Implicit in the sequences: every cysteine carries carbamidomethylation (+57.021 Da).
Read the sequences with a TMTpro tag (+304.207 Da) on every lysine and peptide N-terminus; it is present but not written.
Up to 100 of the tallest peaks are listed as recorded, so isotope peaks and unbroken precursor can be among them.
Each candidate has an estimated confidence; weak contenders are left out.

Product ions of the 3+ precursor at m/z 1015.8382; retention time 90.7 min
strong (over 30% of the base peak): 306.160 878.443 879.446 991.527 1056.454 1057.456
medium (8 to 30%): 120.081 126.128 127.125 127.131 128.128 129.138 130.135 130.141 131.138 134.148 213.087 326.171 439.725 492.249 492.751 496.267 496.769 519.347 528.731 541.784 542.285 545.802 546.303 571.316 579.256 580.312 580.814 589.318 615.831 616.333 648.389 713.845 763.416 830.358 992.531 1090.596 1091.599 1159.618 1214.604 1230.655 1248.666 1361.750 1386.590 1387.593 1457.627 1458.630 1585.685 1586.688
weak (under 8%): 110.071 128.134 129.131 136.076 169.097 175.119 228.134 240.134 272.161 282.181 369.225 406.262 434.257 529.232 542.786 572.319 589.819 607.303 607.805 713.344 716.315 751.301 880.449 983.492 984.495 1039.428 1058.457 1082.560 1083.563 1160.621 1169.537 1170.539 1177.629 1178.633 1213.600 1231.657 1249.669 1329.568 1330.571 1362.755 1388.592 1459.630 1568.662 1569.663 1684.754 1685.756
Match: TIEDDLVSALVQAGCIPENHGTDMR
ID confidence: confident
Competing matches: none in contention
Elemental formula: C121[13C]7H210N34[15N]2O45S2
Share of listed intensity explained: 67%
Bonds covered: 21 of 24
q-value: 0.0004
Order not fixed by the main ion series: P17-E18, G21-D23
Fragment assignments:
* 175.119 = y1
* 306.160 = y2
* 579.256 = y5
* 716.315 = y6
* 830.358 = y7
* 1056.454 = y9
* 528.731 = y9++
* 1169.537 = y10
* 1329.568 = y11
* 1386.590 = y12
* 1457.627 = y13
* 1585.685 = y14
* 1684.754 = y15
* 406.262 = b1
* 519.347 = b2
* 648.389 = b3
* 763.416 = b4
* 878.443 = b5
* 991.527 = b6
* 1090.596 = b7
* 1177.629 = b8
* 1248.666 = b9
* 1361.750 = b10
* 1039.428 = y9-NH3
* 1568.662 = y14-NH3
* 1159.618 = b8-H2O
* 1230.655 = b9-H2O
* 228.134 = internal VQ
* 272.161 = internal SAL
* 110.071 = imm(H)
* 126.128 = reporter ion
* 127.125 = reporter ion
* 127.131 = reporter ion
* 128.128 = reporter ion
* 128.134 = reporter ion
* 129.131 = reporter ion
* 129.138 = reporter ion
* 130.135 = reporter ion
* 130.141 = reporter ion
* 131.138 = reporter ion
* 134.148 = reporter ion
* 529.232 = y9++ isotope
* 879.446 = b5 isotope
* 880.449 = b5 2nd isotope
* 992.531 = b6 isotope
* 1057.456 = y9 isotope
* 1058.457 = y9 2nd isotope
* 1091.599 = b7 isotope
* 1160.621 = b8-H2O isotope
* 1170.539 = y10 isotope
* 1178.633 = b8 isotope
* 1231.657 = b9-H2O isotope
* 1249.669 = b9 isotope
* 1330.571 = y11 isotope
* 1362.755 = b10 isotope
* 1387.593 = y12 isotope
* 1388.592 = y12 2nd isotope
* 1458.630 = y13 isotope
* 1459.630 = y13 2nd isotope
* 1569.663 = y14-NH3 isotope
* 1586.688 = y14 isotope
* 1685.756 = y15 isotope

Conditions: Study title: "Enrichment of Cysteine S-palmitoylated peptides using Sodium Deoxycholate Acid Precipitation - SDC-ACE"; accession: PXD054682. Species in the dataset: Acyrthosiphon pisum and Mus musculus. Conditions of this sample: material: tissue membrane protein fraction (pooled TMT mix of six tissues); tmt channels: kidney, heart, brain, liver, brown adipose tissue, white adipose tissue (2 replicates each), tissue mixture; extract: SDC-ACE enriched de-palmitoylated peptides; method: TMTpro labelling, high pH RP fractionation, Orbitrap Exploris 480, HCD; fraction: high pH fraction 04. Digestion of the proteins employed trypsin. Frag. method: HCD.